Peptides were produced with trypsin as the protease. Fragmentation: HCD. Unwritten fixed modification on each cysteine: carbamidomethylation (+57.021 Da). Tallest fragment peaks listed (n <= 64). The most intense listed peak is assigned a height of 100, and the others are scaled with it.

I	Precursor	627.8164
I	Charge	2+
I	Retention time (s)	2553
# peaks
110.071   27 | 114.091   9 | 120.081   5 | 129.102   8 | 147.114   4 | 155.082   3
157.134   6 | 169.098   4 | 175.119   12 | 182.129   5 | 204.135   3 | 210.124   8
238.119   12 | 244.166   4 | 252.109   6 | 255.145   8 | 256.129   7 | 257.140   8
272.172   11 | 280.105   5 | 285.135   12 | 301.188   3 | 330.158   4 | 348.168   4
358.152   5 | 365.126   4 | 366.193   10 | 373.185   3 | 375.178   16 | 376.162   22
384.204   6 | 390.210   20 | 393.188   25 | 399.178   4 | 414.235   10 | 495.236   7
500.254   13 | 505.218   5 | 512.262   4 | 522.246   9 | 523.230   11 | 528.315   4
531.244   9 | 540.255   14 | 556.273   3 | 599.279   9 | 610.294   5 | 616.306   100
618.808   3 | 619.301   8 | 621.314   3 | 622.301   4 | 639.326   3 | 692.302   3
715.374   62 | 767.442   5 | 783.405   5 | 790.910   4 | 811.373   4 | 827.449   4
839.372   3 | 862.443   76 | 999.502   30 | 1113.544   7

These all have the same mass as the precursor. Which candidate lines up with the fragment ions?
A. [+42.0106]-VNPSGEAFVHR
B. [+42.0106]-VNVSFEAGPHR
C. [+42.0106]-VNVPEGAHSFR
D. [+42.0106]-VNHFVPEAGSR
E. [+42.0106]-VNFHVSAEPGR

[+42.0106]-VNHFVPEAGSR, choice D. Match counts for b and y ions: 5 for A, 5 for B, 5 for C, 12 for D and 9 for E.

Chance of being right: 99%
Peaks accounted for:
| m/z | ion |
|---|---|
| 110.07 | imm H |
| 114.09 | a1 |
| 120.08 | imm F |
| 175.12 | y1 |
| 238.12 | b2-H2O |
| 252.11 | internal NH |
| 256.13 | b2 |
| 257.14 | internal HF-CO |
| 285.14 | internal HF |
| 373.19 | y4-NH3 |
| 375.18 | b3-H2O |
| 376.16 | b3-NH3 |
| 384.20 | internal HFV |
| 390.21 | y4 |
| 393.19 | b3 |
| 399.18 | internal NHF |
| 500.25 | y9++ |
| 512.26 | a4 |
| 522.25 | b4-H2O |
| 523.23 | b4-NH3 |
| 540.26 | b4 |
| 599.28 | y6-NH3 |
| 616.31 | y6 |
| 618.81 | prec-H2O++ |
| 619.30 | prec-NH3++ |
| 621.31 | b5-H2O |
| 622.30 | b5-NH3 |
| 639.33 | b5 |
| 715.37 | y7 |
| 862.44 | y8 |
| 999.50 | y9 |
| 1113.54 | y10 |